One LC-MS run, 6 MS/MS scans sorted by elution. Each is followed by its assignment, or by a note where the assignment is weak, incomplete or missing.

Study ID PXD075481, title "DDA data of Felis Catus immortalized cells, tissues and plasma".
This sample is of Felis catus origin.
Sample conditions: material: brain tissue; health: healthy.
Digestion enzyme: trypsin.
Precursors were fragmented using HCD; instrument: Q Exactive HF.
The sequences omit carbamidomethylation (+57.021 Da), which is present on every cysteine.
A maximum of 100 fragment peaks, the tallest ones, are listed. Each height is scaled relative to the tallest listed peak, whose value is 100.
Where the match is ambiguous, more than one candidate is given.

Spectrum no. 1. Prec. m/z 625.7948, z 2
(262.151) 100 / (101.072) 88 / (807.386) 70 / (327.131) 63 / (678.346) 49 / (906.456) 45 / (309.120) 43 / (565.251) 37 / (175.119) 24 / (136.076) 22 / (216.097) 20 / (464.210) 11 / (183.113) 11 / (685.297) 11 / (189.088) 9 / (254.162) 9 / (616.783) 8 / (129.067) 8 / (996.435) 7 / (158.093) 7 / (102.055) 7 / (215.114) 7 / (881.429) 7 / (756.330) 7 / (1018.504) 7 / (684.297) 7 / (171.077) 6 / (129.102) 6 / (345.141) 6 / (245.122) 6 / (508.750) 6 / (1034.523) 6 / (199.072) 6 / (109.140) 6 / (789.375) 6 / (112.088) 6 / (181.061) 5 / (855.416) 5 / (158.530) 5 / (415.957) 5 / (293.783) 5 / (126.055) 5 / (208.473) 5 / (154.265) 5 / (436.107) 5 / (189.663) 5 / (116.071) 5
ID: ESQVELTSDSR - high
Chemical formula: C49H83N15O23
Taxon: Felis catus
Neutral mass: 1249.575 Da
What each peak is:
101.072	imm Q
102.055	a1
112.088	imm R-NH3
158.093	y1-NH3
175.119	y1
189.088	a2
199.072	b2-H2O
216.097	int. SQ
245.122	y2-NH3
262.151	y2
327.131	b3-H2O
345.141	b3
464.210	y4
508.750	y9-H2O++
565.251	y5
616.783	p-H2O++
678.346	y6
789.375	y7-H2O
807.386	y7
906.456	y8
1034.523	y9

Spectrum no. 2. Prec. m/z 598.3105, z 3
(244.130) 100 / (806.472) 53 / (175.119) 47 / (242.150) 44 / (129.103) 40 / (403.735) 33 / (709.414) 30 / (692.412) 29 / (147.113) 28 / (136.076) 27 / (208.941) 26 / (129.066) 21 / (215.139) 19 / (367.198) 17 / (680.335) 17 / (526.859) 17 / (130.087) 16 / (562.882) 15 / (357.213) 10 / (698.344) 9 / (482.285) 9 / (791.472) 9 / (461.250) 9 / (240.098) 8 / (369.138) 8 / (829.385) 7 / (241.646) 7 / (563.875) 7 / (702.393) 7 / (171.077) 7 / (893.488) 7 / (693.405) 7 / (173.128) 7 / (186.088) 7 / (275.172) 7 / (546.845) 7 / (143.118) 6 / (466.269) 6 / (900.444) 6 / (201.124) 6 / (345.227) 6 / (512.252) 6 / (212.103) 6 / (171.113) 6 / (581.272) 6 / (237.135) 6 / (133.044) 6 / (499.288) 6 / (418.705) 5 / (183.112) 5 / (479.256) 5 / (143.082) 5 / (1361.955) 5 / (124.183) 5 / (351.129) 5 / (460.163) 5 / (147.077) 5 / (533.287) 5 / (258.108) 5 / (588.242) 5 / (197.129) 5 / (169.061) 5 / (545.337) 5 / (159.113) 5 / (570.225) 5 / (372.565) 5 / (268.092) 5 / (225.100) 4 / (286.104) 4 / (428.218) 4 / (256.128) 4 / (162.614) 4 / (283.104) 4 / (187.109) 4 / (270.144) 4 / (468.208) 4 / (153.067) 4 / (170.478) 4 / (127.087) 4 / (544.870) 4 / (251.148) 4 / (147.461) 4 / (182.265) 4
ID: SSLHSSVMASPGGLHAVR - high
Chemical formula: C75H125N25O24S
Taxon: Felis catus
Neutral mass: 1791.910 Da
What each peak is:
147.077	a2
175.119	y1
212.103	int. PGG
241.646	y4++
256.128	int. ASP
270.144	b3-H2O
345.227	y3
403.735	y8++
482.285	y4
512.252	b5
533.287	int. PGGLHA
581.272	b6-H2O
680.335	b7-H2O
698.344	b7
709.414	y7
806.472	y8
829.385	b8
893.488	y9

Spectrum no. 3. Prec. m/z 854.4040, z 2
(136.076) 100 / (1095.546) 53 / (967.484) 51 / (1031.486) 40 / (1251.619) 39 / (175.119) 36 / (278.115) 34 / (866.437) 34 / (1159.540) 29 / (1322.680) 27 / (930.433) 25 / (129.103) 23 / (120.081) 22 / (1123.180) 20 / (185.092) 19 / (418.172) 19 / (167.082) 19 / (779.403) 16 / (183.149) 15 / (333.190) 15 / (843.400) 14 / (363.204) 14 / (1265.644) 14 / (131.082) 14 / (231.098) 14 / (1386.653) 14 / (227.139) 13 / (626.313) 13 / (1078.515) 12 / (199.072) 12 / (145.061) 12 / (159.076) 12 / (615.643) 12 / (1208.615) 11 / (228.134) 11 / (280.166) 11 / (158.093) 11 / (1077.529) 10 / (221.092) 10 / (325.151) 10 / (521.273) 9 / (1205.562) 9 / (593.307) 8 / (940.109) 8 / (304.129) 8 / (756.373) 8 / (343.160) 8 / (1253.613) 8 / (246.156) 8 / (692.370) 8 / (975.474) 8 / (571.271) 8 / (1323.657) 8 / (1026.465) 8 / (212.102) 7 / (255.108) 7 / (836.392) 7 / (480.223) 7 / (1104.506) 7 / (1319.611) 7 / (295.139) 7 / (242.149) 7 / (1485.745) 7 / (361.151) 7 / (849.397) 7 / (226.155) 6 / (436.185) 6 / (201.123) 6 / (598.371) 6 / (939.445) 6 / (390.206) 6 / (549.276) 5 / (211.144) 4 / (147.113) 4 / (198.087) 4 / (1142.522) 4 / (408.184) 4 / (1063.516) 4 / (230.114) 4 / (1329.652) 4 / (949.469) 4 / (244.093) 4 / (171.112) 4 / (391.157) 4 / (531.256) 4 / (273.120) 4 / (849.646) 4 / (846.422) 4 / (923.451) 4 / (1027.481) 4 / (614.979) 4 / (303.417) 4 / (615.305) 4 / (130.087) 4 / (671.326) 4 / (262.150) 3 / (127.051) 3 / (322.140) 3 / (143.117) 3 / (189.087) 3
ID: SAYGGLQTSSYLM[+15.9949]SAR - high
Chemical formula: C72H114N20O26S
Taxon: Felis catus
Neutral mass: 1706.793 Da
What each peak is:
131.082	a2
136.076	imm Y
158.093	y1-NH3
159.076	b2
175.119	y1
228.134	int. GGL
246.156	y2
278.115	int. YGG
304.129	b3-H2O
322.140	b3
333.190	y3
361.151	b4-H2O
418.172	b5-H2O
436.185	b5
480.223	y4
521.273	a6
531.256	b6-H2O
549.276	b6
571.271	y10-H2O++
593.307	y5
692.370	y6-CH4SO
756.373	y6
779.403	y7-CH4SO
843.400	y7
866.437	y8-CH4SO
930.433	y8
967.484	y9-CH4SO
1031.486	y9
1095.546	y10-CH4SO
1142.522	y10-NH3
1159.540	y10
1265.644	y12-CH4SO
1329.652	y12
1386.653	y13

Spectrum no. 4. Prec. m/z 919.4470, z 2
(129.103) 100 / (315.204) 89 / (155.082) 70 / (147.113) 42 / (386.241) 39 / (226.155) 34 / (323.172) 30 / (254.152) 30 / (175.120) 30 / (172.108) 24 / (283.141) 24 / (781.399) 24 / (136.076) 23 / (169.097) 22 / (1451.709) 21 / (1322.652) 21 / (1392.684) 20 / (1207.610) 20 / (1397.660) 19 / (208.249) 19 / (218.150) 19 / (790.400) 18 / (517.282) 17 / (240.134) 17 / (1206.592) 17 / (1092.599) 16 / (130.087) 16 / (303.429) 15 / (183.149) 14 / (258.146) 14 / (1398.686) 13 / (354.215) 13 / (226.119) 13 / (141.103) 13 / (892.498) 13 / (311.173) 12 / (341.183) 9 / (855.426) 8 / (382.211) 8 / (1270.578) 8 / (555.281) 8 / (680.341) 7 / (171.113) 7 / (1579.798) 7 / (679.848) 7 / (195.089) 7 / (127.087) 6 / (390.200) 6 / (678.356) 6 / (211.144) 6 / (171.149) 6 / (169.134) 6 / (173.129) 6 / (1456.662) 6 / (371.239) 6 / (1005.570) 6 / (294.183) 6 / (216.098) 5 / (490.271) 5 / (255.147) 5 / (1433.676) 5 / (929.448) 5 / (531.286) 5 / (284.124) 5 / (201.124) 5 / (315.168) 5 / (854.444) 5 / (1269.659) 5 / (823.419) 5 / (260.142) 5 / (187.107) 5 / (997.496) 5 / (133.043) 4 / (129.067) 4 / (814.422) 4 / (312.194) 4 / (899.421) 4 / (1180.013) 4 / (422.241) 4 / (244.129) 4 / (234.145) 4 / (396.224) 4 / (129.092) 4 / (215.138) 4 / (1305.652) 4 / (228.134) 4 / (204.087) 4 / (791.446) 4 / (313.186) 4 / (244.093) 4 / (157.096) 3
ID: GAPGVSVDM[+15.9949]NITYMAPAK - high
Chemical formula: C79H128N20O26S2
Taxon: Felis catus
Neutral mass: 1836.879 Da
What each peak is:
129.067	b2
129.103	y1-H2O
130.087	y1-NH3
136.076	imm Y
147.113	y1
201.124	y2-NH3
218.150	y2
226.119	b3
240.134	int. APA
244.129	int. GVS
254.152	int. PGV
255.147	a4
283.141	b4
315.204	y3
341.183	int. PGVS
354.215	a5
382.211	b5
386.241	y4
517.282	y5
555.281	int. PGVSVD
680.341	y6
781.399	y7
823.419	y16-CH4SO++
855.426	y16++
1206.592	y11-CH4SO
1270.578	y11
1305.652	y12-CH4SO
1392.684	y13-CH4SO

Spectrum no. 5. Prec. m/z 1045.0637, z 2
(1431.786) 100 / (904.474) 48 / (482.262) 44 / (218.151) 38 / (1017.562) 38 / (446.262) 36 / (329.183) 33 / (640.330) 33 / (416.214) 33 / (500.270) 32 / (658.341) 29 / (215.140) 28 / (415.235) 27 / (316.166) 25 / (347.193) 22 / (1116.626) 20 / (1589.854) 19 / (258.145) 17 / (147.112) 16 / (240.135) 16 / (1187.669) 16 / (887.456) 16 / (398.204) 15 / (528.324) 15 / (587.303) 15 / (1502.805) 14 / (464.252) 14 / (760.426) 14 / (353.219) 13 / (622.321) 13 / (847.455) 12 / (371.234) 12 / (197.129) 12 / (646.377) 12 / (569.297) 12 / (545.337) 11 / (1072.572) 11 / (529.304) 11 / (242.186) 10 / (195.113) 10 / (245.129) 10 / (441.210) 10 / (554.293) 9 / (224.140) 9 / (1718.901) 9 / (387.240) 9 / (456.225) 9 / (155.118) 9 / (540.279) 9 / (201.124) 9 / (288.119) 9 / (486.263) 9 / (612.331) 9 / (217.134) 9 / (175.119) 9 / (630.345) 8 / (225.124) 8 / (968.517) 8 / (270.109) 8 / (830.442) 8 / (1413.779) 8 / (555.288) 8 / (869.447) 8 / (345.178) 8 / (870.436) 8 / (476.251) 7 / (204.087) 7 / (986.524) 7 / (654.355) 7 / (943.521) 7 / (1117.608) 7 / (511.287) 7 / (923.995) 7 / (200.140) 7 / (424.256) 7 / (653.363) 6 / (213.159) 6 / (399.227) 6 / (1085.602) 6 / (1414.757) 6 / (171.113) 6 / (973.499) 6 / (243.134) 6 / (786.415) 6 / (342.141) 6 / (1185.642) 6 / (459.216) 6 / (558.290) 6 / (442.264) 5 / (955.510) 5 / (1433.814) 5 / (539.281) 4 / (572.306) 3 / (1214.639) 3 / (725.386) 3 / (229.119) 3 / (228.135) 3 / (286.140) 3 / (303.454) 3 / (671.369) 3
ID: ELKESAPFAVIGSNTVVEAK - high
Chemical formula: C93H153N23O31
Taxon: Felis catus
Neutral mass: 2088.113 Da
What each peak is:
147.112	y1
171.113	int. AV
200.140	y2-H2O
201.124	y2-NH3
213.159	int. VI
215.140	a2
217.134	int. PF-CO
218.151	y2
225.124	b2-H2O
229.119	int. VE
240.135	int. KE-H2O
242.186	int. LK
243.134	b2
245.129	int. PF
258.145	int. KE
270.109	int. ESA-H2O
288.119	int. ESA
316.166	int. APF
329.183	y3-H2O
345.178	int. KES
347.193	y3
353.219	b3-H2O
371.234	b3
399.227	int. VVEA
415.235	int. PFAV
416.214	int. KESA
446.262	y4
482.262	b4-H2O
500.270	b4
545.337	y5
569.297	b5-H2O
587.303	b5
630.345	a6
640.330	b6-H2O
646.377	y6
658.341	b6
760.426	y7
847.455	y8
887.456	y9-NH3
904.474	y9
923.995	y18++
973.499	b9
1017.562	y10
1072.572	b10
1116.626	y11
1185.642	b11
1187.669	y12
1413.779	y14-H2O
1414.757	y14-NH3
1431.786	y14
1502.805	y15
1589.854	y16
1718.901	y17

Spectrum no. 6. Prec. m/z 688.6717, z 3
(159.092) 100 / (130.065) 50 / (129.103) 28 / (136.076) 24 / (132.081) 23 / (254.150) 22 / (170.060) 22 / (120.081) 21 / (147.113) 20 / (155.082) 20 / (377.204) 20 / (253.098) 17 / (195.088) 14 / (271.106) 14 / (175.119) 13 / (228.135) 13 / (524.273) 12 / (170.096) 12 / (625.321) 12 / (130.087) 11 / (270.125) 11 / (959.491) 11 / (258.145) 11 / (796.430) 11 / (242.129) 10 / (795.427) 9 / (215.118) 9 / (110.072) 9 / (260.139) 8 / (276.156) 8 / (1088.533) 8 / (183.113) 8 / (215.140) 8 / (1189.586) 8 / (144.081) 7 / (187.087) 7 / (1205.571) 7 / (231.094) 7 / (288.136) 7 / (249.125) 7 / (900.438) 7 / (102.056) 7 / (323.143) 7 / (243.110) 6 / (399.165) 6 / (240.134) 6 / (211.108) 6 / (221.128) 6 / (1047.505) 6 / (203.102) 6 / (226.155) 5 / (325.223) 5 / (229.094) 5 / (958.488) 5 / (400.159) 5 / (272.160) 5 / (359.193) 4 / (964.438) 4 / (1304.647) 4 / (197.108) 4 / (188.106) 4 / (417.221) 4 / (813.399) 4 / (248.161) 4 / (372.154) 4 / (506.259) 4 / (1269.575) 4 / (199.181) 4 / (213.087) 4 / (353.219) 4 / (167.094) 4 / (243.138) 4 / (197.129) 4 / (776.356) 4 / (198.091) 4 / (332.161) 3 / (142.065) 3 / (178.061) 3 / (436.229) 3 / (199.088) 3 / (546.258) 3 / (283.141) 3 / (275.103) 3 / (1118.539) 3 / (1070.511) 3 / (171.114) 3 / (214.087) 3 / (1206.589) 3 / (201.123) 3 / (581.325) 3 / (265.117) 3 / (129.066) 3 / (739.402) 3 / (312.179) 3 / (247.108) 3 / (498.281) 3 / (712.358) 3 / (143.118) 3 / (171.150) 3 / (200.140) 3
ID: LNNTPGVVSAFSTM[+15.9949]MSVHR - low; else LNNTPGVVSAFSTMM[+15.9949]SVHR - low
Too few site-determining ions to place the modification firmly.
Taxon: Felis catus
Neutral mass: 2062.993 Da
What each peak is under the best match:
110.072	imm H
120.081	imm F
175.119	y1
200.140	a2
211.108	b2-NH3
228.135	b2
312.179	y2
498.281	y4
712.358	y6-CH4SO
776.356	y6
900.438	y8-CH4SO
964.438	y8
1047.505	y9-CH4SO
1118.539	y10-CH4SO
1205.571	y11-CH4SO
1269.575	y11
1304.647	y12-CH4SO
Another precursor seems to contribute: WTEYGLTFTEK (2+), giving y1 147.113, y2 276.156, b2 288.136, y3 377.204, y4 524.273, y5 625.321, y7 795.427, y8 958.488